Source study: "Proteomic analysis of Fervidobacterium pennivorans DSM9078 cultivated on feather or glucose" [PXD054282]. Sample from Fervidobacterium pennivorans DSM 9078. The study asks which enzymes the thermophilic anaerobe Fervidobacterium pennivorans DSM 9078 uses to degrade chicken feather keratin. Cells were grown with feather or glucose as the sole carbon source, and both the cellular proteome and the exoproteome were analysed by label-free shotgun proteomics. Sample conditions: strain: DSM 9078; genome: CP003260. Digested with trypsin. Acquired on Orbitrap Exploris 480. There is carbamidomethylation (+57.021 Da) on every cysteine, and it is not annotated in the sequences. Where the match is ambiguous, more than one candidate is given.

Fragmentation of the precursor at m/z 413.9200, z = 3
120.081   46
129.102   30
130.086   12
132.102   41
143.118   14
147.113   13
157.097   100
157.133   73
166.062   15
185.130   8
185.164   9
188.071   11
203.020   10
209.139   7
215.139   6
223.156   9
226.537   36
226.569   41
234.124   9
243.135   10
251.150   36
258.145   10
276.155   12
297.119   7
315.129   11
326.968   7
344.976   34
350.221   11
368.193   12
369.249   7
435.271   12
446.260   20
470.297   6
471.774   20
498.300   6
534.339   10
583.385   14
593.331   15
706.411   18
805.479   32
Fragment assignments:
147.113 → y1+
276.155 → y2+
446.260 → y4+
593.331 → y5+
706.411 → y6+
805.479 → y7+
471.774 → y8++
185.130 → b2+
435.271 → b4+
534.339 → b5+
129.102 → y1-H2O+
130.086 → y1-NH3+
258.145 → y2-H2O+
157.133 → a2+
350.221 → int(LHV)
120.081 → F immonium
Peptide call: AILHVLFGLEK
Estimated confidence: firm, 99%
Modified residues: none
Molecular formula: C60H98N14O14
Theoretical neutral mass: 1238.7387 Da
Share of listed intensity explained: 43%
Bonds covered: 8 of 10
Protein match: tRNA(Met) cytidine acetate ligase (tmcAL, H9UEY4)
Location: 306-316
Observed mass: 1238.738 Da
Residues whose order the peaks leave open: A1-I2, G8-L9